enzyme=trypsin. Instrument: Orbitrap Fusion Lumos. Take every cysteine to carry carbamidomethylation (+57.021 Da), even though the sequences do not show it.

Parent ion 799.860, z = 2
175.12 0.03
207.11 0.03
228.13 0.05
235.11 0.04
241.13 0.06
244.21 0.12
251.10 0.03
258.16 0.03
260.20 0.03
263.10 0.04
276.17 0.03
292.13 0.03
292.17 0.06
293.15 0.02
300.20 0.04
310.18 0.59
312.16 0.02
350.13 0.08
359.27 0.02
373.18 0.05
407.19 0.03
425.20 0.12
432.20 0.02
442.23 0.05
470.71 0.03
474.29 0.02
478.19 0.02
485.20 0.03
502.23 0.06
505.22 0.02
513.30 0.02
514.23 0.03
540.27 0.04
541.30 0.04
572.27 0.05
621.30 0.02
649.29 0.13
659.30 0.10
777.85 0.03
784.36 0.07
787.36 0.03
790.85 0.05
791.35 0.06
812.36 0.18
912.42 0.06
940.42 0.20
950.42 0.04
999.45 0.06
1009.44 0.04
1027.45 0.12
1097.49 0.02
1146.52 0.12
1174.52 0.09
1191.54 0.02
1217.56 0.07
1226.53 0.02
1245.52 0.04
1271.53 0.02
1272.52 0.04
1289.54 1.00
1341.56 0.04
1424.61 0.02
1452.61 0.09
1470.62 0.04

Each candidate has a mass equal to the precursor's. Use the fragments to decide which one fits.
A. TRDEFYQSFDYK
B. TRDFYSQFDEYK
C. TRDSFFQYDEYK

Best fit: A

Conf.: confident
Ion assignments: b_10 at 1289.54 | y_2 at 310.18 | b_7 at 940.42 | b_6 at 812.36 | b_5 at 649.29 | b_8 at 1027.45 | a_9 at 1146.52 | y_3 at 425.20 | y_5 at 659.30 | b_11 at 1452.61 | b_9 at 1174.52 | SFD internal at 350.13 | a_6 at 784.36 | y_2-H2O at 292.17 | b_4 at 502.23 | a_7 at 912.42 | a_8 at 999.45 | prec-NH3++ at 791.35 | b_2-NH3 at 241.13 | b_3 at 373.18 | prec-H2O++ at 790.85 | y_4 at 572.27 | b_8-H2O at 1009.44 | b_10-NH3 at 1272.52 | y_10 at 1341.56 | y_7 at 950.42 | SF internal at 235.11 | FD internal at 263.10 | y_6 at 787.36 | b_2 at 258.16 | b_8++ at 514.23 | SF-CO internal at 207.11 | b_4-NH3 at 485.20 | YQ internal at 292.13 | y_3-H2O at 407.19 | b_7++ at 470.71 | a_11 at 1424.61 | QSFD internal at 478.19 | a_5 at 621.30 | y_8 at 1097.49 | y_2-NH3 at 293.15 | y_9 at 1226.53 | b_10-H2O at 1271.53 | b_8-H2O++ at 505.22